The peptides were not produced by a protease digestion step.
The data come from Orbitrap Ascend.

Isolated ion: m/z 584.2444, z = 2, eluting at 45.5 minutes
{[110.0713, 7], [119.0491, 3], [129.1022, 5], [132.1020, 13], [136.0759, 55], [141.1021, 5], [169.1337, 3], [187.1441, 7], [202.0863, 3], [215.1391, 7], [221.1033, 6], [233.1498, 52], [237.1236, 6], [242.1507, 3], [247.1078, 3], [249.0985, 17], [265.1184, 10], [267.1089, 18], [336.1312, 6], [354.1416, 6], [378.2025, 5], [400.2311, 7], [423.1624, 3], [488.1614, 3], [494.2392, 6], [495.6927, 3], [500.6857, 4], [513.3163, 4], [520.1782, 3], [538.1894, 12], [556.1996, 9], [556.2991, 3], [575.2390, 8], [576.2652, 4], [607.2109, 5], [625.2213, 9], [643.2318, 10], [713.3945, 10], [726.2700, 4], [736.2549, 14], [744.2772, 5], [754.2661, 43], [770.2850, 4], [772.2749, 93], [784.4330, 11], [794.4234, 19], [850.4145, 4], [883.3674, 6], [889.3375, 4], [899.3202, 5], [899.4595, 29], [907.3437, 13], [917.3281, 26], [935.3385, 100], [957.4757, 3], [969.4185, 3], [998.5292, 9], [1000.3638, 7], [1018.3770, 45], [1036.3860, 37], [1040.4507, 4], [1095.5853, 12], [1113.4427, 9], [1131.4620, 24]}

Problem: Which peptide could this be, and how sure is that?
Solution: EHSSDSEYTL (0.99)

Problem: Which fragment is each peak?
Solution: 110.0713 = immonium H, 132.1020 = y1, 136.0759 = immonium Y, 215.1391 = y2-18, 233.1498 = y2, 237.1236 = internal-YT-28, 247.1078 = internal-YT-18, 249.0985 = b2-18, 265.1184 = internal-YT, 267.1089 = b2, 336.1312 = b3-18, 354.1416 = b3, 378.2025 = y3-18, 423.1624 = b4-18, 538.1894 = b5-18, 556.1996 = b5, 575.2390 = parent-18(2+), 625.2213 = b6-18, 643.2318 = b6, 744.2772 = a7, 754.2661 = b7-18, 772.2749 = b7, 883.3674 = y8-18, 907.3437 = a8, 917.3281 = b8-18, 935.3385 = b8, 1018.3770 = b9-18, 1036.3860 = b9

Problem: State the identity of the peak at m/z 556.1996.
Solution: The ion b5 accounts for m/z 556.1996: the first 5 residues (EHSSD), charge 1+.

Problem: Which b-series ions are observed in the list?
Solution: b2, b3, b5, b6, b7, b8 and b9.

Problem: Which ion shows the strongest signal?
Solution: The peak at m/z 935.3385 is the ion b8, which here means the first 8 residues (EHSSDSEY), charge 1+.